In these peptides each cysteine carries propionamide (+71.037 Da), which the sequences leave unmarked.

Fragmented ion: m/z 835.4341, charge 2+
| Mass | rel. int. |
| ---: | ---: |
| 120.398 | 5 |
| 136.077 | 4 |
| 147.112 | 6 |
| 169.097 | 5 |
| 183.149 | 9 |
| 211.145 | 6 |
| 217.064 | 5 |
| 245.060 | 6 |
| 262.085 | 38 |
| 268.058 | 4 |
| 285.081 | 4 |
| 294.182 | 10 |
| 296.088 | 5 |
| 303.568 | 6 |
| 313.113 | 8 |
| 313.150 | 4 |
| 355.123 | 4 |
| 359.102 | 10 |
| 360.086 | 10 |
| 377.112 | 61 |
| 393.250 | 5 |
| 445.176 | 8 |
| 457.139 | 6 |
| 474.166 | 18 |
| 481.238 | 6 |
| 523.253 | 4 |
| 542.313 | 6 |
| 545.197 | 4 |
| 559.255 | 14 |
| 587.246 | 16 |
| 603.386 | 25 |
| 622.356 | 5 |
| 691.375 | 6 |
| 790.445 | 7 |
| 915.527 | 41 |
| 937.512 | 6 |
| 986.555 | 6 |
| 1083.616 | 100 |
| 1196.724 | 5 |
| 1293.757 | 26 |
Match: M(+15.99)NDPLPAPSQPIVFK
Probability: 0.99
PTMs: oxidation on M1
Precursor error: -0.5 ppm
Explained intensity: 86%
Bonds covered: 10 of 14
Measured neutral mass: 1668.854 Da
Residues the ladder does not order: M1-N2, P8-Q10, P11-I12
Peak identities:
147.11 y1
169.10 internal-PA
183.15 internal-PL-CO
211.15 internal-PL
245.06 b2-NH3
262.09 b2
294.18 y2
313.11 b3-CH4SO
313.15 internal-PSQ
359.10 b3-H2O
360.09 b3-NH3
377.11 b3
393.25 y3
457.14 b4-NH3
474.17 b4
481.24 internal-PAPSQ
523.25 b5-CH4SO
542.31 y10++
559.26 a5
587.25 b5
603.39 y5
622.36 internal-PSQPIV
915.53 y8
986.56 y9
1083.62 y10
1293.76 y12

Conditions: Sample from Bos taurus. Experimental condition: strain: German Holstein; material: kidney cortex and medulla; medium: total mixed ration, 15% crude protein. Digestion of the proteins employed trypsin. Acquired on Q Exactive HF.